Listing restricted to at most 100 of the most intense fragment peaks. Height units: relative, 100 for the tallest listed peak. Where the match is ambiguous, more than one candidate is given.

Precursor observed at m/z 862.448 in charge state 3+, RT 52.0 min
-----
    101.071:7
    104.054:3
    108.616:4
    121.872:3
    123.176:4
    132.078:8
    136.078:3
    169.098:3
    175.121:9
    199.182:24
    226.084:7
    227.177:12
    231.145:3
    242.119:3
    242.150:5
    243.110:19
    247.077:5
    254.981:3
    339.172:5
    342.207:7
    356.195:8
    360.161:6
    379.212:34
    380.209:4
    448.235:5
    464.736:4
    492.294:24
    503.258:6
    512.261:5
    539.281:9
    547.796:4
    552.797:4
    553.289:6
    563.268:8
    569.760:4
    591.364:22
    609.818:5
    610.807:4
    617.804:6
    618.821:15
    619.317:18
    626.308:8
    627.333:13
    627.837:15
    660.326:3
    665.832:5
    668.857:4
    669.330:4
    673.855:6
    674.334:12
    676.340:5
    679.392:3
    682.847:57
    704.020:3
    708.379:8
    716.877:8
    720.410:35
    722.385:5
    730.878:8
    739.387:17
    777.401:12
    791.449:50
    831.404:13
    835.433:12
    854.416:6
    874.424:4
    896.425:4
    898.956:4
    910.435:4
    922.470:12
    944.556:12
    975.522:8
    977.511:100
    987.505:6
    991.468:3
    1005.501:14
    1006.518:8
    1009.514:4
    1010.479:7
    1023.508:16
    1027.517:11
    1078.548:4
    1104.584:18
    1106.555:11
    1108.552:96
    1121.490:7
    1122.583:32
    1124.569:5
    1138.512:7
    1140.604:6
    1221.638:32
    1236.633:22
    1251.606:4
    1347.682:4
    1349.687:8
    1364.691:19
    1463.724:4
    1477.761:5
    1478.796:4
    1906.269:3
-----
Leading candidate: LLDLDHQSTVNQLMDAAEVLGFR, 99%
Backbone bonds with an ion: 16 of 22
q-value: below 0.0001
Protein match: Uncharacterized protein (C3Y92_20560, A0A4P6HQR3)
Observed mass: 2584.322 Da
Residues whose order the peaks leave open: L4-Q7, D15-A16, G21-F22
What each peak is: y1 +R at 175.121 | y3 +GF at 379.212 | y4 +L at 492.294 | y5 +V at 591.364 | y6 +E at 720.410 | y7 +A at 791.449 | y9 +DA at 977.511 | y10 +M at 1108.552 | y11 +L at 1221.638 | y12 +Q at 1349.687 | y13 +N at 1463.724 | b2 +LL at 227.177 | b3 +D at 342.207 | b7 at 835.433 | b8 +S at 922.470 | b9 +T at 1023.508 | b9²⁺ at 512.261 | b10 +V at 1122.583 | b11 +N at 1236.633 | b11²⁺ at 618.821 | b12 +Q at 1364.691 | b12²⁺ at 682.847 | b13 +L at 1477.761 | b13²⁺ at 739.387 | b9-H2O at 1005.501 | b9-H2O²⁺ at 503.258 | b10-H2O at 1104.584 | b10-H2O²⁺ at 552.797 | b10-NH3²⁺ at 553.289 | b11-H2O²⁺ at 609.818 | b12-NH3 at 1347.682 | b12-H2O²⁺ at 673.855 | b12-NH3²⁺ at 674.334 | b13-NH3²⁺ at 730.878 | a2 at 199.182 | int QL at 242.150 | int NQ at 243.110 | int MD at 247.077 | int NQL at 356.195 | int LMD at 360.161 | imm(Q) at 101.071 | imm(M) at 104.054 | b11²⁺ M+1 at 619.317
Likely also present: EFDRPSVPVLNDLESLTLDMAAR (3+, m/z 863.44): y4 at 448.235 | y5 at 563.268 | y7 at 777.401 | b7 at 831.404 | y10 at 1106.555 | b10 at 1140.604

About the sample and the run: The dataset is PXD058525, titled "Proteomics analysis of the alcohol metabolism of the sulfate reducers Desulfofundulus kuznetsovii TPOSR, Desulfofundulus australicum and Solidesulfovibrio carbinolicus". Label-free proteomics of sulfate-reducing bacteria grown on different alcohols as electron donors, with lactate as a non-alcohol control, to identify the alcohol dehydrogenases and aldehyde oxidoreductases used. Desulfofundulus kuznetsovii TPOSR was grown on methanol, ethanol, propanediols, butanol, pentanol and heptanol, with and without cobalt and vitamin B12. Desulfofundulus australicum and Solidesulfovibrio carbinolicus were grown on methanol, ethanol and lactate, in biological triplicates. Sample conditions: material: cells; genotype: wild type; treatment: electron donor: methanol; dose: 20 mM; medium: sulfate basal medium with cobalt and vitamin B12; time: mid-exponential phase. The digesting enzyme was trypsin. Mass spectrometer: Orbitrap Exploris 480. Fragmentation method: HCD.